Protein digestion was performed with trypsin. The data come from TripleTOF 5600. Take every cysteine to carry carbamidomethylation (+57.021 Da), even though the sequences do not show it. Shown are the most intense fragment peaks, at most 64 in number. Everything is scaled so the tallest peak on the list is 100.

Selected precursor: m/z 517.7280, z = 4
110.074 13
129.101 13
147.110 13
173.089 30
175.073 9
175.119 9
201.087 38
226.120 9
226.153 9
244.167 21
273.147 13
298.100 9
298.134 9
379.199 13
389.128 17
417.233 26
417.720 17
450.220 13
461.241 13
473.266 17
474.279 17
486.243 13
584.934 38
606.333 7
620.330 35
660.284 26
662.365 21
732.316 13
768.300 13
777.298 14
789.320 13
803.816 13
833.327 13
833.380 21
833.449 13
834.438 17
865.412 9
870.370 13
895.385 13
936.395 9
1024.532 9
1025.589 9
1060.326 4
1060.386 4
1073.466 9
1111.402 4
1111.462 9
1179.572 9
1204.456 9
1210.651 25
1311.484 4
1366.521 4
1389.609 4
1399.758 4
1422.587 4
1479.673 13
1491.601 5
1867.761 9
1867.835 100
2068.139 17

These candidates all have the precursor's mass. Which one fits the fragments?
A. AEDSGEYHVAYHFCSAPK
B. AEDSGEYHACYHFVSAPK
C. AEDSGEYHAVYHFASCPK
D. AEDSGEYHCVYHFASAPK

Final answer: D, AEDSGEYHCVYHFASAPK. Series b and y, matched ions: 8 for A, 8 for B, 8 for C and 12 for D.

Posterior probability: 99%
Fragment ions:
147.110: y(1)
244.167: y(2)
473.266: y(5)
620.330: y(6)
379.199: y(7)++
1179.572: y(10)
1479.673: y(12)
833.380: y(14)++
584.934: y(15)+++
1867.835: y(16)
201.087: b(2)
1311.484: b(11)
129.101: y(1)-H2O
226.153: y(2)-H2O
298.100: b(3)-H2O
789.320: b(13)-H2O++
173.089: a(2)
389.128: int(EDSG)
110.074: H immonium